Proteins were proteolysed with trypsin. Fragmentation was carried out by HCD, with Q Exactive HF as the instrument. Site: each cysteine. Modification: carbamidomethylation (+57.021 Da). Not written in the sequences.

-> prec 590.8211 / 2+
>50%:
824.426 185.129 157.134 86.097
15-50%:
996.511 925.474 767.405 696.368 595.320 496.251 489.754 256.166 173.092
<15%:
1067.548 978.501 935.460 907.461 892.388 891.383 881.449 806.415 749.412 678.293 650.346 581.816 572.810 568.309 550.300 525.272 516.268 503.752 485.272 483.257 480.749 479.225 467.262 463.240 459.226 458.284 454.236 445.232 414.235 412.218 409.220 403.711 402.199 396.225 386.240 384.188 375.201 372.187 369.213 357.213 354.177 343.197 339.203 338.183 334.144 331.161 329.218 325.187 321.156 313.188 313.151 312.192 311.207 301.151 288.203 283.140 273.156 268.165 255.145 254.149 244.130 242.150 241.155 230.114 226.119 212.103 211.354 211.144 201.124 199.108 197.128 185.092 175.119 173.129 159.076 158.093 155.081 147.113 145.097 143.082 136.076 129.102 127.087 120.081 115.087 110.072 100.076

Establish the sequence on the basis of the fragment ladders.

At charge 2+, a precursor m/z of 590.8211 gives a neutral mass of 1179.628 Da.

The y ions, taken from the C-terminus, build up from water plus a proton (19.018):
y1 175.119: +156.101 = R
y2 338.183: +163.064 = Y
y3 409.220: +71.037 = A
y4 496.251: +87.031 = S
y5 595.320: +99.069 = V
y6 696.368: +101.048 = T
y7 767.405: +71.037 = A
y8 824.426: +57.021 = G
y9 925.474: +101.048 = T
y10 996.511: +71.037 = A
y11 1067.548: +71.037 = A
The last y ion falls 113.09 short of MH+, which corresponds to L/I

b-ion series, N-terminus onward, starting at 1.007 (a proton):
b2 185.129: +184.122 = tentatively A + L/I, order unknown
b3 256.166: +71.037 = A
b4 357.213: +101.047 = T
b5 414.235: +57.022 = G
b6 485.272: +71.037 = A

Answer: the peptide is LAATGATVSAYR, with calculated mass 1179.625 Da. The mass differences alone cannot distinguish L from I.

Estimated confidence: firm, 99%
What each peak is: imm(L/I) 86.097, int AA-CO 115.087, imm(Y) 136.076, int AA 143.082, int AT-CO 145.097, int AT-H2O 155.081, a2 157.134, y1-NH3 158.093, int TG 159.076, int AT 173.092, int TV-CO 173.129, y1 175.119, b2 185.129, int TV 201.124, int ATG-H2O 212.103, int AAT-H2O 226.119, int ATG 230.114, int AAT 244.130, b3 256.166, int AATG 301.151, y2-NH3 321.156, a4 329.218, int TGAT 331.161, y2 338.183, b4-H2O 339.203, b4 357.213, y7-H2O++ 375.201, a5 386.240, b5-H2O 396.225, y8-H2O++ 403.711, y3 409.220, b5 414.235, y9-H2O++ 454.236, y9++ 463.240, b6-H2O 467.262, y4-NH3 479.225, b6 485.272, y10-H2O++ 489.754, y4 496.251, y11-H2O++ 525.272, b7-H2O 568.309, precursor-H2O++ 581.816, y5 595.320, y6 696.368, y7 767.405, y8-H2O 806.415, y8 824.426, y9-H2O 907.461, y9 925.474, y10-H2O 978.501, y10 996.511, y11 1067.548